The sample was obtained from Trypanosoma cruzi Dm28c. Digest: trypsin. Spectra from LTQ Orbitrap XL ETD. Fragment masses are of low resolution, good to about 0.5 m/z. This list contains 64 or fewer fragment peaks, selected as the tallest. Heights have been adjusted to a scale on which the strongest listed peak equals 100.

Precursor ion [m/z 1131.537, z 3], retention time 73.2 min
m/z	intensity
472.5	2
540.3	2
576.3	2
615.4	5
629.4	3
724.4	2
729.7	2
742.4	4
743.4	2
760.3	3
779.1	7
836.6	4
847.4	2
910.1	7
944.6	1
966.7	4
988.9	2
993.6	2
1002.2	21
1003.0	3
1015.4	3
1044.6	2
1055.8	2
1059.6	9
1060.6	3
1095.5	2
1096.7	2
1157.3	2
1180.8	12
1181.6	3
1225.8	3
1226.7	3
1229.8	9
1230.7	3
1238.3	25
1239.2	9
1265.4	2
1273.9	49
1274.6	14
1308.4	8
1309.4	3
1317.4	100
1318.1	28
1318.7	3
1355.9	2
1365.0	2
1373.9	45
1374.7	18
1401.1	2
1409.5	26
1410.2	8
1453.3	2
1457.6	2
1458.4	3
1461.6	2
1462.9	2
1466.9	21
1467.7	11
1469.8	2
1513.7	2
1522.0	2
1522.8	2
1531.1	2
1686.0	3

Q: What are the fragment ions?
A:
| m/z | ion |
|---|---|
| 1229.8 | y11+ |
| 615.4 | y11++ |
| 836.6 | y15++ |
| 966.7 | y17++ |
| 1002.2 | y18++ |
| 1059.6 | y19++ |
| 1180.8 | y21++ |
| 1238.3 | y22++ |
| 1273.9 | y23++ |
| 1317.4 | y24++ |
| 1373.9 | y25++ |
| 1409.5 | y26++ |
| 1466.9 | y27++ |
| 1531.1 | y28++ |
| 760.3 | b8+ |
| 847.4 | b9+ |
| 1461.6 | b15+ |
| 742.4 | b8-H2O+ |
| 743.4 | b8-H2O+ 13C |
| 1230.7 | y11+ 13C |

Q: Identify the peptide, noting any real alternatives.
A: TGSSQDALSADEIDALFDVLDRENTGSIPAER
ID confidence: confident, 99%
Competing matches: n/a